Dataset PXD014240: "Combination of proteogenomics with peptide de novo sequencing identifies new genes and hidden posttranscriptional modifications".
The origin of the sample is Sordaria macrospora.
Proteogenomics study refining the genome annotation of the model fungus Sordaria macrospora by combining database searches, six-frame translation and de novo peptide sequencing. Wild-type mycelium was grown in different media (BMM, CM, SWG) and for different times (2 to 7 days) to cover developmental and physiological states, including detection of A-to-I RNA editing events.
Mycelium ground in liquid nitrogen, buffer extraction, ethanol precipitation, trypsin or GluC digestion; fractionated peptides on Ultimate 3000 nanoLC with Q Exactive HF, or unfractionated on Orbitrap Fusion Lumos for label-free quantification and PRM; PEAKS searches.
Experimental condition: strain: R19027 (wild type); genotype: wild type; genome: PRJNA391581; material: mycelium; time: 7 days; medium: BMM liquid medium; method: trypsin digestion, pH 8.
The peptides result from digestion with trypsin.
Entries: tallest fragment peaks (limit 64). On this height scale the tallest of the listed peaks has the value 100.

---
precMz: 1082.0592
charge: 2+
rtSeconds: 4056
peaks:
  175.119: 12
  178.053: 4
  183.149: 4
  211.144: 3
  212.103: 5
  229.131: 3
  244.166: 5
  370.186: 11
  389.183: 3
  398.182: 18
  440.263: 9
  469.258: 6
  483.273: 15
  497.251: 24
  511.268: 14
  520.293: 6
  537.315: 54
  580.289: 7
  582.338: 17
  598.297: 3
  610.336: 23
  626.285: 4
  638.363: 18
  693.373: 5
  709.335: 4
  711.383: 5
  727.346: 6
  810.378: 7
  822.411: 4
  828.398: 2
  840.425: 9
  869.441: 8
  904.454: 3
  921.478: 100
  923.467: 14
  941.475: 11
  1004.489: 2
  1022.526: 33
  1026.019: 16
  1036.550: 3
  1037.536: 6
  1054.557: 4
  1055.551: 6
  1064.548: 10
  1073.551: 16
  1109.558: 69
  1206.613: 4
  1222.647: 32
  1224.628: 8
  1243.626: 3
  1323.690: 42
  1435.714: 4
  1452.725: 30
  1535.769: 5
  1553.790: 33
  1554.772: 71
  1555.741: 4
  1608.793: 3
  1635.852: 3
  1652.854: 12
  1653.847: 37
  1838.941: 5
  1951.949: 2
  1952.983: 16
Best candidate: LPGGWVTETLSTPGETPPPAR - 99%
Calculated mass: 2162.1008 Da | Error: +1.4 ppm | Share of listed intensity explained: 75% | Protein: Uncharacterized protein (SMACR_06809, A0A8S8ZNV3) | Species: Sordaria macrospora | Observed mass: 2162.104 Da | Residues whose order the peaks leave open: L1-P2, P13-E15, P18-A20
Annotated peaks: y1 at 175.119; a2 at 183.149; b2 at 211.144; internal-PGG at 212.103; y2-NH3 at 229.131; internal-PGGW at 398.182; y4 at 440.263; a5 at 483.273; internal-PGGWV at 497.251; b5 at 511.268; y5-NH3 at 520.293; y5 at 537.315; a6 at 582.338; internal-PGGWVT at 598.297; b6 at 610.336; y6 at 638.363; b7-H2O at 693.373; b7 at 711.383; b8-H2O at 822.411; b8 at 840.425; y9-NH3 at 904.454; y9 at 921.478; b9-H2O at 923.467; b9 at 941.475; y10 at 1022.526; b10-H2O at 1036.550; b10 at 1054.557; precursor-NH3++ at 1073.551; y11 at 1109.558; y12 at 1222.647; b12-H2O at 1224.628; y13 at 1323.690; y14-NH3 at 1435.714; y14 at 1452.725; y15-H2O at 1535.769; y15 at 1553.790; b16-H2O at 1608.793; y16 at 1652.854; y17 at 1838.941; y19 at 1952.983